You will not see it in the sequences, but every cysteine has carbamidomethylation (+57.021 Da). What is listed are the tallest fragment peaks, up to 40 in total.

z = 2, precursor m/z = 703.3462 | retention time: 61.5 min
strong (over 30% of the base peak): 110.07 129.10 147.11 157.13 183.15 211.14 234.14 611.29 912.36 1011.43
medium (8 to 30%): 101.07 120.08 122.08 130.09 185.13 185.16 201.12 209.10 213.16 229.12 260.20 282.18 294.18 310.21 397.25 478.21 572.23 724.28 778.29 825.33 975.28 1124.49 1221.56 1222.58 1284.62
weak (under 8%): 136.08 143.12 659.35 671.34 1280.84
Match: IAPLVSTMDEN[+0.9840]SK 0.99
Mods: deamidation on N11; Molecular formula: C59H100N14O23S; Calculated mass: 1404.6806 Da; Error: -2.0 ppm; Bond coverage: 9 of 12; Organism: Homo sapiens; Neutral mass: 1404.678 Da
Peak identities: 129.10 is y1-H2O | 130.09 is y1-NH3 | 147.11 is y1 | 157.13 is a2 | 183.15 is int. PL-CO | 185.13 is b2 | 185.16 is int. LV-CO | 211.14 is int. PL | 213.16 is int. LV | 234.14 is y2 | 282.18 is b3 | 310.21 is int. PLV | 397.25 is int. PLVS | 478.21 is y4 | 611.29 is y11(2+) | 724.28 is y6 | 825.33 is y7 | 912.36 is y8 | 1011.43 is y9 | 1221.56 is y11

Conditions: This one is from Homo sapiens. Conditions of this sample: method: Q Exactive, LC-MS/MS. The peptide ions were fragmented by HCD.